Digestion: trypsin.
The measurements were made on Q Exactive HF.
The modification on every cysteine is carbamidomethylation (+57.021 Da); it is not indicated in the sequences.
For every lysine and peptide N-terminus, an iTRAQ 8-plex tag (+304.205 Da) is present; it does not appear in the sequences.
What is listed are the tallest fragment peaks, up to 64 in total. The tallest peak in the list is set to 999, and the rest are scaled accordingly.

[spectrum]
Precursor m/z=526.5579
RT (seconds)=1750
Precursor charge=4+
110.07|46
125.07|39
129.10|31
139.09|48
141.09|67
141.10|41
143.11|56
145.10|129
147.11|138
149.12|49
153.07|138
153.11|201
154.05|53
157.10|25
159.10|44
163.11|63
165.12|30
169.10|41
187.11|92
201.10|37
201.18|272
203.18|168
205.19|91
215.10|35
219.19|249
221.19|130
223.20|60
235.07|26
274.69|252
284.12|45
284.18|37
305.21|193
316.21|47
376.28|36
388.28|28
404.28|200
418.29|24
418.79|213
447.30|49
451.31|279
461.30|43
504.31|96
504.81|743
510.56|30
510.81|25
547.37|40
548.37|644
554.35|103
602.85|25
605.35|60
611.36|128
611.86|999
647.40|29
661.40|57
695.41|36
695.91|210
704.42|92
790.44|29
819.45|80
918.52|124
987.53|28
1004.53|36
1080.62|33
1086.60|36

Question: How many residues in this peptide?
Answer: Number of residues: 11.

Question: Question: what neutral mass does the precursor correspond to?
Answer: M = (m/z − 1.00728) × 4 = 2102.202 Da.

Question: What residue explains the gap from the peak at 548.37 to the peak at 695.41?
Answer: They sit 147.04 apart, and that matches methionine (M) with oxidation (residue mass 147.04).

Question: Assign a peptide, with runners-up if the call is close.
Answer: VKGDVDVSM[+15.9949]PK (0.99)

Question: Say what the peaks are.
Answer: 451.31 is y1; 548.37 is y2; 274.69 is y2^2; 695.41 is y3; 404.28 is b1; 418.79 is b2^2; 447.30 is b3^2; 504.81 is b4^2; 554.35 is b5^2; 611.86 is b6^2; 661.40 is b7^2; 602.85 is b6-H2O^2; 695.91 is b8-H2O^2; 376.28 is a1; 510.56 is parent-CH4SO^4; 169.10 is internal-VS-H2O; 187.11 is internal-VS; 215.10 is internal-DV; 235.07 is internal-SM[+15.9949]; 605.35 is internal-KGD; 704.42 is internal-KGDV; 305.21 is intact tag; 510.81 is parent-CH4SO^4 M+1

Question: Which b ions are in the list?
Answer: b1, b2, b3, b4, b5, b6 and b7.

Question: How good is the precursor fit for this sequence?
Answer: The deviation from the calculated m/z of 526.5616 is -7.1 ppm.